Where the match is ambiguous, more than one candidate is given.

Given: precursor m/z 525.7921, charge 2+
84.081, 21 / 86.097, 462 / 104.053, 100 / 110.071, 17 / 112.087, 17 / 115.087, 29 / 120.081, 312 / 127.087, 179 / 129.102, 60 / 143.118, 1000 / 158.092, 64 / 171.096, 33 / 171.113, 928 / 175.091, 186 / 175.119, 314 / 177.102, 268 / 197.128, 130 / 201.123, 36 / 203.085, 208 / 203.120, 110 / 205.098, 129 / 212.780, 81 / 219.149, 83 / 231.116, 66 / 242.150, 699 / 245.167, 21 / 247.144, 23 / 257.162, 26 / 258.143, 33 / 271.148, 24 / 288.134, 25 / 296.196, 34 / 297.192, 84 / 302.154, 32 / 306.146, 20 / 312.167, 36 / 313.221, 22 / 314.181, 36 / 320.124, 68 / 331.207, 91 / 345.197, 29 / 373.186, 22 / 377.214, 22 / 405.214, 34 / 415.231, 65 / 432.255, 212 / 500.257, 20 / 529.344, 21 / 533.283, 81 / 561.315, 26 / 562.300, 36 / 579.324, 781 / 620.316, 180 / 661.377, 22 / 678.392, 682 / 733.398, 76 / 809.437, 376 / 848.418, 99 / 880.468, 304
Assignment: GLAMVFTGVR
ID confidence: near certain
Modified residues: none
Calculated mass: 1049.5692 Da
Intensity explained: 80%
Backbone bonds with an ion: 7 of 9
Neutral mass: 1049.570 Da
Fragment ions: 86.097 -> imm. L/I; 104.053 -> imm. M; 112.087 -> imm. R-NH3; 120.081 -> imm. F; 143.118 -> a2; 158.092 -> y1-NH3; 171.113 -> b2; 175.091 -> int. AM-CO; 175.119 -> y1; 203.085 -> int. AM; 203.120 -> int. MV-CO; 219.149 -> int. VF-CO; 231.116 -> int. MV; 242.150 -> b3; 247.144 -> int. VF; 257.162 -> y2-NH3; 258.143 -> int. TGV; 288.134 -> int. FTG-H2O; 302.154 -> int. AMV; 306.146 -> int. FTG; 314.181 -> y3-NH3; 331.207 -> y3; 345.197 -> a4; 373.186 -> b4; 405.214 -> int. VFTG; 415.231 -> y4-NH3; 432.255 -> y4; 561.315 -> y5-H2O; 562.300 -> y5-NH3; 579.324 -> y5; 678.392 -> y6; 809.437 -> y7; 880.468 -> y8

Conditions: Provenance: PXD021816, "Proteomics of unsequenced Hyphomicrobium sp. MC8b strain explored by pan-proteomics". The sample originates from Hyphomicrobium sp. MC8b. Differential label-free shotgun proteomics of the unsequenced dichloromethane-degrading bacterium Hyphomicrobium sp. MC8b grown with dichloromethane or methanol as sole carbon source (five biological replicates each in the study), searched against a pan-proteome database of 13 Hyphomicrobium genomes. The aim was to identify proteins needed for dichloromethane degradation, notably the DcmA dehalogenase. Cleavage enzyme: trypsin. The instrument used was Q Exactive HF.